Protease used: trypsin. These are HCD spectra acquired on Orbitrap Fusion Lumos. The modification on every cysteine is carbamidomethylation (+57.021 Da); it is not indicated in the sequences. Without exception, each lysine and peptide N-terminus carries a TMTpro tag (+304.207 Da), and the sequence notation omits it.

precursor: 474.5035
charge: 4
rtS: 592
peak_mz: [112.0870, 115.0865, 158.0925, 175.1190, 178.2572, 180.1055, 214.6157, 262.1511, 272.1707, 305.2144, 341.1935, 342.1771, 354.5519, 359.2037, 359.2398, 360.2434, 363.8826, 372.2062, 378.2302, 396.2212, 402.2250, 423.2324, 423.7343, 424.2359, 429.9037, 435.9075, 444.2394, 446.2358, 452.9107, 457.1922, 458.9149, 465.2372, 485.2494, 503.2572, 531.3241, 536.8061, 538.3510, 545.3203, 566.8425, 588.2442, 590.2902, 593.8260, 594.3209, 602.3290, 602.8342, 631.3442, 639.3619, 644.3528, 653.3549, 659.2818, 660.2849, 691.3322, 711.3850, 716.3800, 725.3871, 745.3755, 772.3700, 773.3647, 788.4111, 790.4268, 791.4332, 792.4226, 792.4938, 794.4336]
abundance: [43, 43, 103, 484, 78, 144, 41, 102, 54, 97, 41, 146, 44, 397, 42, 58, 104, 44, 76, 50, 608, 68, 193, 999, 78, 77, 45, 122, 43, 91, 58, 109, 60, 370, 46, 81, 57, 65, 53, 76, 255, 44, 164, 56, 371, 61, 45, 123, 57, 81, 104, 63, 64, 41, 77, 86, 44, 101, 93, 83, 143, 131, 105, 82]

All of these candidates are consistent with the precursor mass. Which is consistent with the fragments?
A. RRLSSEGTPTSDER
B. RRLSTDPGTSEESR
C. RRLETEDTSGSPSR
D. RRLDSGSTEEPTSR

Answer: C

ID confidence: secure, 99%
Peak assignments:
Imm-R-NH3 112.0870
y1-NH3 158.0925
y1 175.1190
y3++ 180.1055
y4-H2O++ 214.6157
y2 262.1511
whole tag 305.2144
y3-H2O 341.1935
y3-NH3 342.1771
y3 359.2037
b6+++ 363.8826
b7+++ 402.2250
b8+++ 435.9075
y4 446.2358
y5-H2O 485.2494
y5 503.2572
b6-NH3++ 536.8061
b6++ 545.3203
y6 590.2902
b7-H2O++ 593.8260
b7-NH3++ 594.3209
b7++ 602.8342
b8-H2O++ 644.3528
b8++ 653.3549
y7 691.3322
b10-H2O++ 716.3800
b10++ 725.3871